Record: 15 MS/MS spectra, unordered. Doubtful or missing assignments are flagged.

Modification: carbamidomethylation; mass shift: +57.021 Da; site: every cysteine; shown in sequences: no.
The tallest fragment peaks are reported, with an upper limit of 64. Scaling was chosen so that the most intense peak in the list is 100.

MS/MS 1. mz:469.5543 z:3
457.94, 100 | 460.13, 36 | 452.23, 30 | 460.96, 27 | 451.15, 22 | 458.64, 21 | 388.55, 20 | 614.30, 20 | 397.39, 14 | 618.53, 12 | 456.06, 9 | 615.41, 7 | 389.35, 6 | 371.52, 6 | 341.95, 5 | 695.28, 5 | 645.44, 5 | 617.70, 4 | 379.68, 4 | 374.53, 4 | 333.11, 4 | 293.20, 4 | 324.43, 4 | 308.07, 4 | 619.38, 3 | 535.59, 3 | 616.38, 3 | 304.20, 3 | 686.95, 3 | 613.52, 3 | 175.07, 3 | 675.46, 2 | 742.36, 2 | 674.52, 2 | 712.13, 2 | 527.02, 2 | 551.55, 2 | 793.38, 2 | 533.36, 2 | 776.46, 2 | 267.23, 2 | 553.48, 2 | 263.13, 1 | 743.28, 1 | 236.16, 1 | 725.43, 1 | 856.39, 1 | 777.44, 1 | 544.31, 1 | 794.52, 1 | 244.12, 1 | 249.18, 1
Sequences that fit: {"QAHLTNQYM[Oxidation]Q[Deamidated]R": 0.99}
Elemental formula: C58H91N19O20S | Calculated monoisotopic mass: 1405.6408 Da | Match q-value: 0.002
Marked peaks:
- y1, 175.07
- y2, 304.20
- y3, 451.15
- y4, 614.30
- y5, 742.36
- y6, 856.39
- b6^2, 333.11
- b7, 793.38
- b7^2, 397.39
- b7-H2O^2 or b7-NH3^2, 388.55
- y4 M+1, 615.41
- y5 M+1, 743.28
- b7 M+1, 794.52

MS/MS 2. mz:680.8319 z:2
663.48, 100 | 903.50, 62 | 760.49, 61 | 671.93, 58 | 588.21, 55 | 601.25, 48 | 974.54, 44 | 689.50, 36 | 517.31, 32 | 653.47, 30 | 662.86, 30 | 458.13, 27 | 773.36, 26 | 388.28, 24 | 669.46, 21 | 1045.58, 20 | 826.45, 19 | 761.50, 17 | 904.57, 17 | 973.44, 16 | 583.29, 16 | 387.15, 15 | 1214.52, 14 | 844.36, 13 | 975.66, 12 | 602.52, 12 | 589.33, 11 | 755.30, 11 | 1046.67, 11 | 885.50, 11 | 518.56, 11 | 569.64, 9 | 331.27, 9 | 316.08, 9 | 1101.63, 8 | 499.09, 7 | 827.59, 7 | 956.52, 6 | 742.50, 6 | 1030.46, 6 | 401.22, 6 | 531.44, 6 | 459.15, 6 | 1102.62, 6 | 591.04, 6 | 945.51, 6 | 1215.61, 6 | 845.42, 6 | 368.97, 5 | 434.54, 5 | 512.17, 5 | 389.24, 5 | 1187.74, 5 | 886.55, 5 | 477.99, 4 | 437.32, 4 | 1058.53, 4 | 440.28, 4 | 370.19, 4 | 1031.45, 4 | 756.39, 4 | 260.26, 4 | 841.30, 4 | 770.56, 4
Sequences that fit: {"DAEAAE[Methyl]ATAEGALK": 0.90}
Elemental formula: C56H93N15O24 | Calculated monoisotopic mass: 1359.6518 Da | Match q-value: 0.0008
Marked peaks:
- y2, 260.26
- y3, 331.27
- y4, 388.28
- y5, 517.31
- y6, 588.21
- y7, 689.50
- y8, 760.49
- y9, 903.50
- y10, 974.54
- y11, 1045.58
- b3, 316.08
- b4, 387.15
- b5, 458.13
- b6, 601.25
- b8, 773.36
- b9, 844.36
- b10, 973.44
- b11, 1030.46
- b12, 1101.63
- b13, 1214.52
- y8-H2O, 742.50
- y9-H2O, 885.50
- y10-H2O, 956.52
- b5-H2O, 440.28
- b6-H2O, 583.29
- b8-H2O, 755.30
- b9-H2O, 826.45
- a10, 945.51
- parent-H2O^2, 671.93
- y4 M+1, 389.24
- b5 M+1, 459.15
- y6 M+1, 589.33
- b8-H2O M+1, 756.39
- y8 M+1, 761.50
- b9-H2O M+1, 827.59
- b9 M+1, 845.42
- y9 M+1, 904.57
- y10 M+1, 975.66
- b11 M+1, 1031.45
- y11 M+1, 1046.67
- b12 M+1, 1102.62
- b13 M+1, 1215.61

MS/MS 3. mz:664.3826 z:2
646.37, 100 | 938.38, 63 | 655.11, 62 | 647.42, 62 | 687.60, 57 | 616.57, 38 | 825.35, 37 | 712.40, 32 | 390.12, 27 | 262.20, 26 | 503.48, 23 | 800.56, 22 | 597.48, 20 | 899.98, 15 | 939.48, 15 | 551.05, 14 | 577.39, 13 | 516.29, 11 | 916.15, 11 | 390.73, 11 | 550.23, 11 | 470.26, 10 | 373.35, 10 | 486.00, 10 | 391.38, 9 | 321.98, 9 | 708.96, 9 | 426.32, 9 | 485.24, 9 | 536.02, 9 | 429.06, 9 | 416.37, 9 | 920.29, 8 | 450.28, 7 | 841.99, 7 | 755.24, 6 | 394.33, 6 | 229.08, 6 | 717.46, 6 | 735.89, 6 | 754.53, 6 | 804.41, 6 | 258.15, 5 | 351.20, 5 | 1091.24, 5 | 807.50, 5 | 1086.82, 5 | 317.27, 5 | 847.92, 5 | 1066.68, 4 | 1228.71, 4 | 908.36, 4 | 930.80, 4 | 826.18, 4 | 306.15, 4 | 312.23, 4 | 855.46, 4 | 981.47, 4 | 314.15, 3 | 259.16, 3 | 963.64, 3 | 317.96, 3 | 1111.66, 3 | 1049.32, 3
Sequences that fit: {"[Delta:H(2)C(2)]-ALTSEIALLQSR": 0.85, "another sequence or form": 0.15}
Calculated monoisotopic mass: 1326.7507 Da | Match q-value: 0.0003
Marked peaks:
- y2, 262.20
- y3, 390.12
- y4, 503.48
- y5, 616.57
- y6, 687.60
- y7, 800.56
- b3, 312.23
- b7, 712.40
- b8, 825.35
- b9, 938.38
- b10, 1066.68
- y3-NH3, 373.35
- y4-H2O, 485.24
- b8-H2O, 807.50
- parent-H2O^2, 655.11
- b8 M+1, 826.18
- b9 M+1, 939.48

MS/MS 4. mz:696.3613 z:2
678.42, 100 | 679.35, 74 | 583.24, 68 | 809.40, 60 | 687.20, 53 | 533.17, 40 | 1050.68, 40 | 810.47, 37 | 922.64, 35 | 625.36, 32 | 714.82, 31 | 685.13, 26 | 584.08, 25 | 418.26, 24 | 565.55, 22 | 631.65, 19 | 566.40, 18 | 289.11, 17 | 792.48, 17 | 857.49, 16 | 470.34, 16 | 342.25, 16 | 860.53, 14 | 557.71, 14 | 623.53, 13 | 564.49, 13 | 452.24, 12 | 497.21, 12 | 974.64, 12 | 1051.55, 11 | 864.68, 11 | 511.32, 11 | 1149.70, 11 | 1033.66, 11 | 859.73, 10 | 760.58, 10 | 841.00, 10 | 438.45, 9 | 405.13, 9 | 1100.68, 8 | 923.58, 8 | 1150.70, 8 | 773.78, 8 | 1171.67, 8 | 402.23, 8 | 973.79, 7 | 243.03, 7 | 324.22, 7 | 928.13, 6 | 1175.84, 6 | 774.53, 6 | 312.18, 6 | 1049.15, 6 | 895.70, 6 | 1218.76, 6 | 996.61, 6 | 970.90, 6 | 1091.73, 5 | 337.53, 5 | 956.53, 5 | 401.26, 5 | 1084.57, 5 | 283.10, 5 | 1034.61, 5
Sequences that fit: {"[Acetyl]-SLVQIIYDENR": 0.65, "[Acetyl]-SIVQIIYDENR": 0.20, "another sequence or form": 0.15}
These differ only by I and L, which have the same mass.
Marked peaks (best match):
- y2, 289.11
- y3, 418.26
- y4, 533.17
- y6, 809.40
- y7, 922.64
- y8, 1050.68
- y9, 1149.70
- b2, 243.03
- b3, 342.25
- b4, 470.34
- b5, 583.24
- b7, 859.73
- b8, 974.64
- y3-NH3, 401.26
- y6-NH3, 792.48
- b3-H2O, 324.22
- b4-H2O, 452.24
- b6-H2O, 678.42
- b8-H2O, 956.53
- parent-H2O^2, 687.20
- b5 M+1, 584.08
- y6 M+1, 810.47
- y7 M+1, 923.58
- y8 M+1, 1051.55
- y9 M+1, 1150.70

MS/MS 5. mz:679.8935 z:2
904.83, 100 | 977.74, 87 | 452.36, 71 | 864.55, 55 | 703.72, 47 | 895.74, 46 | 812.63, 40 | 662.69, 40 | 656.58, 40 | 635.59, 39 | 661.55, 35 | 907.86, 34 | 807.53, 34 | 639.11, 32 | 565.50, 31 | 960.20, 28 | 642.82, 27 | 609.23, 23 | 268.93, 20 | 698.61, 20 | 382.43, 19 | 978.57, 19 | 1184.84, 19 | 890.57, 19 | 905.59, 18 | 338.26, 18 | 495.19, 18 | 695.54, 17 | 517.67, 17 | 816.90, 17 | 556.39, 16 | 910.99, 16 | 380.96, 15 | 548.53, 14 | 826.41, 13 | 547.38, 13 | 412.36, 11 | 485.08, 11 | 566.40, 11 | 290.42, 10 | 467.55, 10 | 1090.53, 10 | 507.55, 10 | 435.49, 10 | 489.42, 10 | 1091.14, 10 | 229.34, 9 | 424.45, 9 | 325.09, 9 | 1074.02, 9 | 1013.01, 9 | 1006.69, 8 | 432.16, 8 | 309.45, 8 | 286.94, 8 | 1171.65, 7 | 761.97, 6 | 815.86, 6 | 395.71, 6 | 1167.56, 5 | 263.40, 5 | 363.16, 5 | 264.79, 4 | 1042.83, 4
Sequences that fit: {"[Acetyl]-LLILGGANINYR": 0.85, "another sequence or form": 0.15}
Elemental formula: C62H103N17O17 | Calculated monoisotopic mass: 1357.7718 Da | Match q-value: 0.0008
Marked peaks:
- y2, 338.26
- y3, 452.36
- y4, 565.50
- y7, 807.53
- y8, 864.55
- y9, 977.74
- y9^2, 489.42
- b3, 382.43
- b11, 1184.84
- y4-H2O, 547.38
- y5-H2O, 661.55
- b9-NH3, 890.57
- a4, 467.55
- y4 M+1, 566.40
- y9 M+1, 978.57

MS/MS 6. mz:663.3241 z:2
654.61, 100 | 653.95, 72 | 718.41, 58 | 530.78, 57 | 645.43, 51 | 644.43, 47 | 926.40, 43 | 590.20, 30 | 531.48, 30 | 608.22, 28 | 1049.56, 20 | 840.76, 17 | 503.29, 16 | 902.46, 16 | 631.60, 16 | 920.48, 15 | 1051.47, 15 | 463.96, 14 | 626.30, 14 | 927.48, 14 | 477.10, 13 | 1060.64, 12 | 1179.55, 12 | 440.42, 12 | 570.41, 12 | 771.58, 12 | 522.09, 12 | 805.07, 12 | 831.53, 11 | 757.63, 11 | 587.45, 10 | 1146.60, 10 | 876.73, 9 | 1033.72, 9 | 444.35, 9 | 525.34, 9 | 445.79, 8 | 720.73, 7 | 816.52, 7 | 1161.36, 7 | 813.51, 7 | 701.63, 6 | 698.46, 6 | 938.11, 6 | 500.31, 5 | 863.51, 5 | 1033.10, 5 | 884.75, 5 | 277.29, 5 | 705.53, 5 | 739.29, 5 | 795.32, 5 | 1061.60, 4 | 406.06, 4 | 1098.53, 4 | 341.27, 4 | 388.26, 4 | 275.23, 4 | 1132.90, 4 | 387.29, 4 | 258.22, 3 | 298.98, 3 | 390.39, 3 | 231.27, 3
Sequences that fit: {"[Acetyl]-SFM[Oxidation]ALSQDIQK": 0.70, "another sequence or form": 0.30}
Marked peaks:
- y2, 275.23
- y3, 388.26
- y4, 503.29
- y6, 718.41
- y7, 831.53
- y8, 902.46
- y9, 1049.56
- y9^2, 525.34
- b5, 608.22
- b9, 1051.47
- b10, 1179.55
- y2-NH3, 258.22
- y7-H2O, 813.51
- b3-H2O, 406.06
- b4-H2O, 477.10
- b8-H2O, 920.48
- a7, 795.32
- parent-H2O^2, 654.61

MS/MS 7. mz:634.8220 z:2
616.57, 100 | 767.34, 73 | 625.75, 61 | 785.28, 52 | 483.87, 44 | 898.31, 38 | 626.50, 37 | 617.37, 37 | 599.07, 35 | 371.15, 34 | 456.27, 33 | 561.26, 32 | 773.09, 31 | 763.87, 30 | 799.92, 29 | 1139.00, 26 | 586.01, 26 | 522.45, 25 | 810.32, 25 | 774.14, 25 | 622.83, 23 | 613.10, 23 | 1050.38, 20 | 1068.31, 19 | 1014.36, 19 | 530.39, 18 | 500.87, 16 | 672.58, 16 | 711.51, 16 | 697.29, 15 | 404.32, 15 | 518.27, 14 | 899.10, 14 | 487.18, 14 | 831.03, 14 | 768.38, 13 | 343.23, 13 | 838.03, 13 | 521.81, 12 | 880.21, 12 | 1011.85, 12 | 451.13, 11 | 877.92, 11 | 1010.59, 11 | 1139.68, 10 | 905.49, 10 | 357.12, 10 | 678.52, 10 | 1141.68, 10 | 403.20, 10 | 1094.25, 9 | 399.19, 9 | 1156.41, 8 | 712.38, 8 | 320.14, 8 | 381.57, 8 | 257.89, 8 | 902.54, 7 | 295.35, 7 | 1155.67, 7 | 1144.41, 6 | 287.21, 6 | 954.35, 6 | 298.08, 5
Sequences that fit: no confident match

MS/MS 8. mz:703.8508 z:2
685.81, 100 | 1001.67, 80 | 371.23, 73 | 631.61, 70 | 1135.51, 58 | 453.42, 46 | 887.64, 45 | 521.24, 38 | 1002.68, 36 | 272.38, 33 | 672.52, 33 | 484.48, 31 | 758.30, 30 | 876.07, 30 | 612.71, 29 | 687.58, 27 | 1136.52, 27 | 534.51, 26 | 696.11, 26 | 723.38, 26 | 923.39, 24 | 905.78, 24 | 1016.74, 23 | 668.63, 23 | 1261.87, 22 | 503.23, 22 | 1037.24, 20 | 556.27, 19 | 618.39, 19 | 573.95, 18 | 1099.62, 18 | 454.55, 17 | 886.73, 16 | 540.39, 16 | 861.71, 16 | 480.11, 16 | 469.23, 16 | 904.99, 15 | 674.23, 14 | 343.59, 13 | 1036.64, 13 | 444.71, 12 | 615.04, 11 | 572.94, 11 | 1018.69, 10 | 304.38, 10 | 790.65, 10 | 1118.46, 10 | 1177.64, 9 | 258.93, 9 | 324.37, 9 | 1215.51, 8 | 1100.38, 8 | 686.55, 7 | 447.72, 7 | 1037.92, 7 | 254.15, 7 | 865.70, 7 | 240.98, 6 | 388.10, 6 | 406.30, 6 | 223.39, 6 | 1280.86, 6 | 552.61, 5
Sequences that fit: {"[Acetyl]-ESFDPSAFLVPR": 0.80, "another sequence or form": 0.20}
Marked peaks:
- y2, 272.38
- y3, 371.23
- y4, 484.48
- y5, 631.61
- y8, 886.73
- y9, 1001.67
- b2, 258.93
- b3, 406.30
- b4, 521.24
- b5, 618.39
- b8, 923.39
- b9, 1036.64
- b10, 1135.51
- y2-H2O, 254.15
- b2-H2O, 240.98
- b3-H2O, 388.10
- b4-H2O, 503.23
- b7-H2O, 758.30
- y9 M+1, 1002.68
- b10 M+1, 1136.52

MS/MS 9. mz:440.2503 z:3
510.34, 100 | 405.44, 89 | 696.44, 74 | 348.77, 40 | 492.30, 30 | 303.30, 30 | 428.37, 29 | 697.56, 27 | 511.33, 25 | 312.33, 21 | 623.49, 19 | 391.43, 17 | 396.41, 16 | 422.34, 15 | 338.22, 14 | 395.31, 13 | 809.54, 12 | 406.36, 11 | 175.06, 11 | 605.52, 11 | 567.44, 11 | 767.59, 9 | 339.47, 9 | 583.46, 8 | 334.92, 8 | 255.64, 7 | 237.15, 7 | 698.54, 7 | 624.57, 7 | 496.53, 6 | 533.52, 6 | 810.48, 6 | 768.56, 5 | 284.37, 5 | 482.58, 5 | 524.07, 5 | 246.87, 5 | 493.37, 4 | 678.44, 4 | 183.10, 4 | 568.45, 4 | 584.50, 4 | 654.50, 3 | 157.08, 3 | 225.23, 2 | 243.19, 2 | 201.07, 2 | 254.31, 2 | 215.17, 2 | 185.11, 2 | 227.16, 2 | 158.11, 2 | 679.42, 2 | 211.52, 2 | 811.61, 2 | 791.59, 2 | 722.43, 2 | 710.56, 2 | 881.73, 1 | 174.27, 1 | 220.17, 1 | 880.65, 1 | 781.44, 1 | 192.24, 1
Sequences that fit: {"[Delta:H(2)C(2)]-VKLEAEIATYR": 0.90}
Calculated monoisotopic mass: 1317.7293 Da | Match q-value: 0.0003
Marked peaks:
- y1, 175.06
- y2, 338.22
- y4, 510.34
- y5, 623.49
- y5^2, 312.33
- y9^2, 533.52
- b2, 254.31
- b5, 567.44
- b5^2, 284.37
- b6, 696.44
- b6^2, 348.77
- b7, 809.54
- b7^2, 405.44
- y1-H2O, 157.08
- y3-NH3, 422.34
- y4-H2O, 492.30
- y5-H2O^2, 303.30
- b2-NH3, 237.15
- b6-H2O, 678.44
- b7-H2O^2, 396.41
- y4 M+1, 511.33
- b5 M+1, 568.45
- y5 M+1, 624.57
- b6 M+1, 697.56
- b7 M+1, 810.48

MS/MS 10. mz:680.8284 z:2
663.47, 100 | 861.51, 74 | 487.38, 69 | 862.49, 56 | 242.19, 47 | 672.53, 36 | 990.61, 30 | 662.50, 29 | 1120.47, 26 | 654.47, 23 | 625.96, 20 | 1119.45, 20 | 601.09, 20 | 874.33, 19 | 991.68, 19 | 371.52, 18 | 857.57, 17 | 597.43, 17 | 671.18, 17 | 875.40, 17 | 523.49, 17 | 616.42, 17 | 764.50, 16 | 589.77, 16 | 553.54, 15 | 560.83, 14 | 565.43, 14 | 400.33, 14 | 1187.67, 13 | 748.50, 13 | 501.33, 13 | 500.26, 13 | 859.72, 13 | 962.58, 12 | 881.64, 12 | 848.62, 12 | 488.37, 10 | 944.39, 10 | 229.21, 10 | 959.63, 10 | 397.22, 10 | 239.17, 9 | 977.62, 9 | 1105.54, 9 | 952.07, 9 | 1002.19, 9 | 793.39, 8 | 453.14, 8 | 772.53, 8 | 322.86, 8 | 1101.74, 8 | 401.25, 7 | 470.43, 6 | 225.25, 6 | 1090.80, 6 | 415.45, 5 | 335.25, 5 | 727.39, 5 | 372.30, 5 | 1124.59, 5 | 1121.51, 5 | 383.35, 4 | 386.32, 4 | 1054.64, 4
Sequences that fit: unidentified

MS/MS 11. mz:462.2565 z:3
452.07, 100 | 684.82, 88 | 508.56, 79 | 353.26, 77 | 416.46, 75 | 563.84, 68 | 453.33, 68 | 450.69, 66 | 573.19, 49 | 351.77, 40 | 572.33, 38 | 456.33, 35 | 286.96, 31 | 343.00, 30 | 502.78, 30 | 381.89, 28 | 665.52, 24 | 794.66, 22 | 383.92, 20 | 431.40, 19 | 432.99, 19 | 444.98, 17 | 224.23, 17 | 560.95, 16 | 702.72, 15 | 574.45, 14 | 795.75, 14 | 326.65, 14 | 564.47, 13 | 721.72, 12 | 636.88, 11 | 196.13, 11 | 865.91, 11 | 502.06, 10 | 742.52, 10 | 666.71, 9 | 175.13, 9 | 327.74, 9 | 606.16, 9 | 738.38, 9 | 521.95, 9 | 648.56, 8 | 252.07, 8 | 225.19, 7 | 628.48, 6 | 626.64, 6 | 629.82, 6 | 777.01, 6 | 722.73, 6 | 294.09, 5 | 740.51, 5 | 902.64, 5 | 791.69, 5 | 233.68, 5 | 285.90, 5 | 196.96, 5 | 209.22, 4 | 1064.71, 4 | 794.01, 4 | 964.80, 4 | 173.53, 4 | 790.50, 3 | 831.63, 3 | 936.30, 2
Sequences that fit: {"QLQLAQ[Deamidated]EAAQKR": 0.99}
Elemental formula: C58H101N19O20 | Calculated monoisotopic mass: 1383.7470 Da | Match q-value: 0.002
Marked peaks:
- y1, 175.13
- y3, 431.40
- y4^2, 252.07
- y6, 702.72
- y6^2, 351.77
- y7, 831.63
- y7^2, 416.46
- y8, 902.64
- y8^2, 452.07
- y9^2, 508.56
- y10^2, 572.33
- b11^2, 606.16
- b2-H2O, 224.23
- b6-H2O, 665.52
- b7-H2O, 794.66
- b10-H2O, 1064.71
- b6-H2O M+1, 666.71
- b7-H2O M+1, 795.75

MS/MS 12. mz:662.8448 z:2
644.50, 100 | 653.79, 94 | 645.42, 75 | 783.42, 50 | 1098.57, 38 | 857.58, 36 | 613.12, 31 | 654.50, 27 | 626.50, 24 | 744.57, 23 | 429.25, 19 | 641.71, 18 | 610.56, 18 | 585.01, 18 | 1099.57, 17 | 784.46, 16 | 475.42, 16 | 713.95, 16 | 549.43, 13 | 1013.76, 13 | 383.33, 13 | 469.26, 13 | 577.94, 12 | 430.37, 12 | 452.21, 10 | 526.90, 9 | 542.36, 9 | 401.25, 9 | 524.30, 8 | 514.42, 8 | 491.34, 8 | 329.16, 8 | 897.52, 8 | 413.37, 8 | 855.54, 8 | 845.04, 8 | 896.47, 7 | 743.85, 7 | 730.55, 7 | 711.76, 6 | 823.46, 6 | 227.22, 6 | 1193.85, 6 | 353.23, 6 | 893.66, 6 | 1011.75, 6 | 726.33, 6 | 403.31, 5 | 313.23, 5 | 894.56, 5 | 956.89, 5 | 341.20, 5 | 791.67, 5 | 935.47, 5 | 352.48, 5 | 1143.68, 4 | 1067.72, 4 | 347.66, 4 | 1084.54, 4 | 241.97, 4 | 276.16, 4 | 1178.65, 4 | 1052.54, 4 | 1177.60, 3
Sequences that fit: {"ILSDIGLE[Methyl]YCK": 0.90}
Elemental formula: C59H97N13O19S | Calculated monoisotopic mass: 1323.6744 Da | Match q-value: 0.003
Marked peaks:
- y4, 613.12
- y5, 726.33
- y6, 783.42
- y7, 896.47
- y9, 1098.57
- b2, 227.22
- b4, 429.25
- b5, 542.36
- b8, 855.54
- b10, 1178.65
- y3-H2O, 452.21
- y6-H2O^2, 383.33
- b5-H2O, 524.30
- a4, 401.25
- a5, 514.42
- parent-H2O^2, 653.79
- y6 M+1, 784.46
- y9 M+1, 1099.57

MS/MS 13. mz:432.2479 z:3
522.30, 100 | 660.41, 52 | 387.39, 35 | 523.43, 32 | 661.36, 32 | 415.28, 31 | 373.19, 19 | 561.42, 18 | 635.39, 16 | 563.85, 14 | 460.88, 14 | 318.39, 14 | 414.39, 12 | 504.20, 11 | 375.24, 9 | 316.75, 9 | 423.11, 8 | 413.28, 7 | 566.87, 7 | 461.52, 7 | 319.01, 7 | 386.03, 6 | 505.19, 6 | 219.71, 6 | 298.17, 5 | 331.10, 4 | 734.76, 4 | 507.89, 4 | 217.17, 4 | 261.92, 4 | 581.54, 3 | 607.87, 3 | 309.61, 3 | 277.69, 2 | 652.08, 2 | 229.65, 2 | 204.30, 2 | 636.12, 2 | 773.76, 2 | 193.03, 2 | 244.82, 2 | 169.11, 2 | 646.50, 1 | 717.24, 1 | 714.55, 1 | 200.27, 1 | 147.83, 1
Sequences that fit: {"[Delta:H(2)C(2)]-VHIGQVIM[Oxidation]SIR": 0.80, "another sequence or form": 0.20}
Marked peaks:
- y3, 375.24
- y4, 522.30
- y5, 635.39
- y5^2, 318.39
- b4^2, 217.17
- b5, 561.42
- b6, 660.41
- b7^2, 387.39
- y9-H2O^2, 507.89
- b4-H2O, 415.28
- b9^2 or y4-H2O, 504.20
- y4 M+1, 523.43

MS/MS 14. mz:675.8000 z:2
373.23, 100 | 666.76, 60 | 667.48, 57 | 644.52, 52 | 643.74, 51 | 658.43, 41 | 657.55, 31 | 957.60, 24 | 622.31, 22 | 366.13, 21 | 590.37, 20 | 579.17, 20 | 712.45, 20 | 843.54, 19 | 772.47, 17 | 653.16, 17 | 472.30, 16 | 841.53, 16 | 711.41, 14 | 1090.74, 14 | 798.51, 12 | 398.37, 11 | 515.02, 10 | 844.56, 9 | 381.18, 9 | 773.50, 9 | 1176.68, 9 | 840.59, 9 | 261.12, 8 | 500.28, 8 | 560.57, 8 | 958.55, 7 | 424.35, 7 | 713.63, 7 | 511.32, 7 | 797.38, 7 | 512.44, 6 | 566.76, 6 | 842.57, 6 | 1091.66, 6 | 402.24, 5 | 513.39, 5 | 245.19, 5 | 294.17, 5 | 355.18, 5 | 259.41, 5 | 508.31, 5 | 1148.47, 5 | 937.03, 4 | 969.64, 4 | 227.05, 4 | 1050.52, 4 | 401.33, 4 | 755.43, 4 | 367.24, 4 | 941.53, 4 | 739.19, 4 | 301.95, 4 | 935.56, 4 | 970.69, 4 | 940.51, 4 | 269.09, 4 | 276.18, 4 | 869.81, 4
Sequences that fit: {"[Acetyl]-MGYNACTLHGGK": 0.70, "another sequence or form": 0.30}
Marked peaks:
- y4, 398.37
- y5, 511.32
- y7, 772.47
- y8, 843.54
- y9, 957.60
- b4, 508.31
- y7-NH3, 755.43
- y9-NH3, 940.51
- b8-H2O, 935.56
- a3, 366.13
- a6, 711.41
- parent-H2O^2, 666.76
- y7 M+1, 773.50
- y8 M+1, 844.56
- y9 M+1, 958.55

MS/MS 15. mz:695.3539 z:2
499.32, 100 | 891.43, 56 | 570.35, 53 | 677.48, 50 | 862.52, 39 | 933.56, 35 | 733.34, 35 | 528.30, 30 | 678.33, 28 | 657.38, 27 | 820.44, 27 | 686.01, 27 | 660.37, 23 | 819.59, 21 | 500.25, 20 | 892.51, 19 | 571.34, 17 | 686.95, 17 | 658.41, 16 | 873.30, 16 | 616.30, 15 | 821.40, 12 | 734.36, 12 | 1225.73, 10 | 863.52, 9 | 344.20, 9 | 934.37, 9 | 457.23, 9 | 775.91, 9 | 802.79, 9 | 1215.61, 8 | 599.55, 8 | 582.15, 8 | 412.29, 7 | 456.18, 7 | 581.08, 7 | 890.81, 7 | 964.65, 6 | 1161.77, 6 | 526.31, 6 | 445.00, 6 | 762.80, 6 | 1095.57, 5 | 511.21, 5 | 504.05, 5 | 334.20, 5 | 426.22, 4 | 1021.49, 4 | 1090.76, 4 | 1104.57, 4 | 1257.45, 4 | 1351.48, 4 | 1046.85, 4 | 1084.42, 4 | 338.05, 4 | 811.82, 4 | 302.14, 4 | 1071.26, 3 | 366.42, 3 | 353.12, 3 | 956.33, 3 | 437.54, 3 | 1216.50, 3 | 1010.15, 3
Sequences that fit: {"[Acetyl]-SVDLAEYAPNLR": 0.85, "another sequence or form": 0.15}
Elemental formula: C61H96N16O21 | Calculated monoisotopic mass: 1388.6936 Da | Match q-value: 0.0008
Marked peaks:
- y4, 499.32
- y5, 570.35
- y6, 733.34
- y7, 862.52
- y8, 933.56
- b3, 344.20
- b4, 457.23
- b5, 528.30
- b6, 657.38
- b7, 820.44
- b8, 891.43
- b11, 1215.61
- y4 M+1, 500.25
- y5 M+1, 571.34
- y6 M+1, 734.36
- b7 M+1, 821.40
- y7 M+1, 863.52
- b8 M+1, 892.51
- y8 M+1, 934.37
- b11 M+1, 1216.50

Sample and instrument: Source species: Homo sapiens. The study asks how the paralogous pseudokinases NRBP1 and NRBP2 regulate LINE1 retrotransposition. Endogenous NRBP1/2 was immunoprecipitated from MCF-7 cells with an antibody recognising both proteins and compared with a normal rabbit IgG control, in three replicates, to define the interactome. Enzyme: trypsin. Fragment tolerance: 0.5 m/z.